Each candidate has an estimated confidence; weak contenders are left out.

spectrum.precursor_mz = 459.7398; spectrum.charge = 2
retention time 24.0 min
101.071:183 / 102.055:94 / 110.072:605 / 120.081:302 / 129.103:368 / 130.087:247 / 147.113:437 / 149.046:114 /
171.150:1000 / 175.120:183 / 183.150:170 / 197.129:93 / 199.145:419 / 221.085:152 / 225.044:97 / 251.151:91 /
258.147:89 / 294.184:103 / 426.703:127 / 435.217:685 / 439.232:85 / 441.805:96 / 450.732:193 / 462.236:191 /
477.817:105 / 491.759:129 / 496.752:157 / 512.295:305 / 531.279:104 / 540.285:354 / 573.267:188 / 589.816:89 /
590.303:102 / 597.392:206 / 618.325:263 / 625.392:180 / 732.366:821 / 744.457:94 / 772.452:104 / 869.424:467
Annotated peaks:
* 147.113 = y1
* 129.103 = y1-18
* 130.087 = y1-17
* 450.732 = p-18^2
* 462.236 = y3
* 573.267 = y4-17
* 101.071 = a1
* 590.303 = y4
* 102.055 = imm. E
* 258.147 = y2-18
* 439.232 = b4-18
Peptide: QSLQWEK
Confidence in the match: very strong, 98%
Runners-up: none close
Chemical formula: C41H63N11O13
Calculated mass: 917.4607 Da
Precursor error: +4.7 ppm
Matched intensity: 22%
Backbone bonds with an ion: 3 of 6
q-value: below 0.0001
Protein: Outer mitochondrial transmembrane helix translocase (MSP1, P28737)
Location: 50-56
Precursor neutral mass: 917.465 Da

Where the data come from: The origin of the sample is Saccharomyces cerevisiae. The sample: material: mitochondria; genotype: wild type; method: Orbitrap Exploris 480, DDA positive mode. Proteins were cut into peptides with trypsin. Fragmentation | HCD.